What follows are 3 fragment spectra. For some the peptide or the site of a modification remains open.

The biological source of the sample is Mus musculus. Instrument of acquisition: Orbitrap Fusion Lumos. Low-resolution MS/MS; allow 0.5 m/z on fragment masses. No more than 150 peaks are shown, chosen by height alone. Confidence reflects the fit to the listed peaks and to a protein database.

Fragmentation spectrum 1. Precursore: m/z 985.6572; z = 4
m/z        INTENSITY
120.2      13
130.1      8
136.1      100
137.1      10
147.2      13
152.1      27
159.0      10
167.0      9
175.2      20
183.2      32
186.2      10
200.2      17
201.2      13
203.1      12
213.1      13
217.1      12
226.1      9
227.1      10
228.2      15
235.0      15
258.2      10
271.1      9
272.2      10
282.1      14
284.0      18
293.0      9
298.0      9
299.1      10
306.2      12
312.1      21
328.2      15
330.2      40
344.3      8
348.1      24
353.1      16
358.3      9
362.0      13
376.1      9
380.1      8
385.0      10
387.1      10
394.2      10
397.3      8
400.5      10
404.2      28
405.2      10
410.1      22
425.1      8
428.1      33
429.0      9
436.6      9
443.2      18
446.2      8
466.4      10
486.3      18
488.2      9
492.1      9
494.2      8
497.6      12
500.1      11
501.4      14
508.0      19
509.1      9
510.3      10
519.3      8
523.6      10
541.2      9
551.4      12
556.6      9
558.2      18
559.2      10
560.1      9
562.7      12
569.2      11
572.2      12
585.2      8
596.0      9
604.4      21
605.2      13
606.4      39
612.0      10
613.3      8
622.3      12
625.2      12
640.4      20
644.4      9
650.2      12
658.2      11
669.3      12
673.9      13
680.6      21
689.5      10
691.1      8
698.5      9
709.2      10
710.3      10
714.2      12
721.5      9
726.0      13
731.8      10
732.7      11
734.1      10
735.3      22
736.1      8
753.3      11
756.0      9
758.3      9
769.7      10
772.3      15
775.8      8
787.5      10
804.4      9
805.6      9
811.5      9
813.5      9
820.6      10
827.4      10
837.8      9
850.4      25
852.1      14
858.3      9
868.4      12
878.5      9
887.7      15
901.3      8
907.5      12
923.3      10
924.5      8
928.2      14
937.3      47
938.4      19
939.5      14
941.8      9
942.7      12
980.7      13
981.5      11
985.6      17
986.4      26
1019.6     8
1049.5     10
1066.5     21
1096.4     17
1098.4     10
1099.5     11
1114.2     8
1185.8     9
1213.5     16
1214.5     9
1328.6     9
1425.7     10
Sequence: unassigned

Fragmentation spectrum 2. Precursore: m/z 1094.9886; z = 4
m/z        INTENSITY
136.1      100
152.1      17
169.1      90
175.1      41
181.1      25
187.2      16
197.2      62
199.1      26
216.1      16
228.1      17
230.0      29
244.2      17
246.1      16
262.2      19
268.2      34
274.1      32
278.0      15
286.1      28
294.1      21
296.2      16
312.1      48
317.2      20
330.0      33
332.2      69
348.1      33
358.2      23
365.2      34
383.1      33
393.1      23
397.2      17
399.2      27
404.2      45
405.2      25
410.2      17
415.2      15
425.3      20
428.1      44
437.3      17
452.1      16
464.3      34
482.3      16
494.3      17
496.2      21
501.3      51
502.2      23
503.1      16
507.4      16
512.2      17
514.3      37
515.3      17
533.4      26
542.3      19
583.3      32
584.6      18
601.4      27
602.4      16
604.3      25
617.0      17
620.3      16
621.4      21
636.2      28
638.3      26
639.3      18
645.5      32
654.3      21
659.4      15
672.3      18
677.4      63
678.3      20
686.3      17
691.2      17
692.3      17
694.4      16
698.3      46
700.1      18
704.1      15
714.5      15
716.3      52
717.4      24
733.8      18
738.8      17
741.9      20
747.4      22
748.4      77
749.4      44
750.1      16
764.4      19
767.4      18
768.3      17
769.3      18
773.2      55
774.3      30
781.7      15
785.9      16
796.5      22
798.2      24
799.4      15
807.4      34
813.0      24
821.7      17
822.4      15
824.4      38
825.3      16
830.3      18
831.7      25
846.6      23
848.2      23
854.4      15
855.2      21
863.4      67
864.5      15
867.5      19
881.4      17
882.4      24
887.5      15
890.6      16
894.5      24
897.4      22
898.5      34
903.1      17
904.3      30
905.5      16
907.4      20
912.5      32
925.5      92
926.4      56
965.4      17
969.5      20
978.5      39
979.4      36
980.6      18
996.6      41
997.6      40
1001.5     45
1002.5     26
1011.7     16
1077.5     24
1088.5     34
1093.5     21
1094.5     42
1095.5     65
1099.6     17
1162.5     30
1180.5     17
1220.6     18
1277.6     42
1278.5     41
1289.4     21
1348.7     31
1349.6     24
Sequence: no peptide assigned

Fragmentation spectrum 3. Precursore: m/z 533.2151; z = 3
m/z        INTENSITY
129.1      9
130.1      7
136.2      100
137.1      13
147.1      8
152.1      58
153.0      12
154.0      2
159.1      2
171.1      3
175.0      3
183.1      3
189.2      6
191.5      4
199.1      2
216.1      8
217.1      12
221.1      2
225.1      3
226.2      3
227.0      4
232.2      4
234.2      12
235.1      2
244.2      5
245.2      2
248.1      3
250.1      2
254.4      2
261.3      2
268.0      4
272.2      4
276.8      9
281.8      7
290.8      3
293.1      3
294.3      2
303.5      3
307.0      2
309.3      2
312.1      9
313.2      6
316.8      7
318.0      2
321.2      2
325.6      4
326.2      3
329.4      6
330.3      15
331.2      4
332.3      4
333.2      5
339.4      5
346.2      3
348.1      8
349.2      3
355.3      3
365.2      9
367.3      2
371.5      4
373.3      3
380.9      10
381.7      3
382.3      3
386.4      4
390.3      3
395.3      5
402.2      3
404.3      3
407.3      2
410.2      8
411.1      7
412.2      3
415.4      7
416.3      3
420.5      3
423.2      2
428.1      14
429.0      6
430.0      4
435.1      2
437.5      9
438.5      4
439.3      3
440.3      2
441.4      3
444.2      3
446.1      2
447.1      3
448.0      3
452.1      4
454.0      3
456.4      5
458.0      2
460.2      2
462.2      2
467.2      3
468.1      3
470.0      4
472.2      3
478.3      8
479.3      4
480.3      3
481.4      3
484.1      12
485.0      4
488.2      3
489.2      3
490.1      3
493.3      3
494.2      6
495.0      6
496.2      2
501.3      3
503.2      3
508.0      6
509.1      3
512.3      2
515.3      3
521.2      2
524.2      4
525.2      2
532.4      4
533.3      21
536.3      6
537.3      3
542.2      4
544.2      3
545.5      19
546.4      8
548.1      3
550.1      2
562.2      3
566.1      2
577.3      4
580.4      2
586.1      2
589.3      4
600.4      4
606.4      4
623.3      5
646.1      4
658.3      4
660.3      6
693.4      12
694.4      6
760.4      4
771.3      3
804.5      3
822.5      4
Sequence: SRS(ph)PS(ph)TESQLMSK
Assignment confidence: 65%
Competing matches: SRS(ph)PST(ph)ESQLMSK [25%]
Too few site-determining ions to place the modification firmly.
Source protein: Beta-adducin (Add2, Q9QYB8)
Location: 528-540
Marked peaks for the leading candidate: 545.5 y(10)-H3PO4++ or y(9)++, 693.4 y(6), 234.2 y(2), 217.1 y(2)-NH3, 365.2 y(3), 129.1 y(1)-H2O, 147.1 y(1), 348.1 y(3)-NH3, 216.1 a(2) or y(2)-H2O, 478.3 y(4), 694.4 y(6) 13C, 244.2 b(2), 577.3 b(5)-H3PO4